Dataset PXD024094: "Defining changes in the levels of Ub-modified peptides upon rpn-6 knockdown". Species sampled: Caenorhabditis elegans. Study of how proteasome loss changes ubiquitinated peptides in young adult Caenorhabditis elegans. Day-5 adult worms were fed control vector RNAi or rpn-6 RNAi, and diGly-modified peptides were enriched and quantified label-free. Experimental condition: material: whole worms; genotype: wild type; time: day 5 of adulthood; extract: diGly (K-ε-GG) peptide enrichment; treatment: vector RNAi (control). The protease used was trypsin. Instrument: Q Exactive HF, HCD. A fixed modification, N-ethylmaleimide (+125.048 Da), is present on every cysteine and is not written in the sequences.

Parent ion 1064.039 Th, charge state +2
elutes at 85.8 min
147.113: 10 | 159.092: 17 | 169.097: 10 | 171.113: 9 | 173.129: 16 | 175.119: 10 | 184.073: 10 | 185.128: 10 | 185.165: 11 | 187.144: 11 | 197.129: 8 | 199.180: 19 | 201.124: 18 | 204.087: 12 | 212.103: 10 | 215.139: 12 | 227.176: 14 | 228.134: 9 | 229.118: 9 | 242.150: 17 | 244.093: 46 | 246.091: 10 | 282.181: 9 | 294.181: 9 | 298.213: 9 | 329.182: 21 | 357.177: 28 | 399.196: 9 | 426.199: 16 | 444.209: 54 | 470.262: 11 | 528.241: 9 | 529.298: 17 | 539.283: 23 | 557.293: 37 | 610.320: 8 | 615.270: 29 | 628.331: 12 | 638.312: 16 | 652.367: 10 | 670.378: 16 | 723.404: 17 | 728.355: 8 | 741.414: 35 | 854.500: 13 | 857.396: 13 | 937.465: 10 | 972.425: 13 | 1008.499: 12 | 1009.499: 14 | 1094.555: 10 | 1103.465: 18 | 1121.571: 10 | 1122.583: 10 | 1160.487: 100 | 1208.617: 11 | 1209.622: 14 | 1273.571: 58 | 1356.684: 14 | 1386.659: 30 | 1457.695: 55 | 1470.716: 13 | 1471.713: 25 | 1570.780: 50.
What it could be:
#1 SLQDIIAILGMDELSEEDK[Label:13C(6)15N(2)]: 0.99
PTMs: a heavy SILAC label on K19
Formula: C84[13C]6H151N19[15N]2O35S
Calculated monoisotopic mass: 2126.0544 Da
Backbone bonds with an ion: 15 of 18
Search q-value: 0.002
From protein: ATP synthase subunit beta, mitochondrial (atp-2, P46561)
Residues: 442-460
Organism: Caenorhabditis elegans
Neutral mass: 2126.063 Da
Labelled peaks: internal LG = 171.113 | a2+ = 173.129 | internal IA = 185.128 | internal II-CO = 199.180 | b2+ = 201.124 | internal II = 227.176 | internal DI = 229.118 | internal LQ = 242.150 | internal QD = 244.093 | internal IIA = 298.213 | b3+ = 329.182 | internal LQD = 357.177 | y3+ = 399.196 | b4-H2O+ = 426.199 | b4+ = 444.209 | internal LQDI = 470.262 | y4+ = 528.241 | a5+ = 529.298 | b5-H2O+ = 539.283 | b5+ = 557.293 | y5+ = 615.270 | b6-H2O+ = 652.367 | b6+ = 670.378 | b7-H2O+ = 723.404 | y6+ = 728.355 | b7+ = 741.414 | b8+ = 854.500 | y7+ = 857.396 | y8+ = 972.425 | y9+ = 1103.465 | y10+ = 1160.487 | y11+ = 1273.571 | y12+ = 1386.659 | y13+ = 1457.695 | y14+ = 1570.780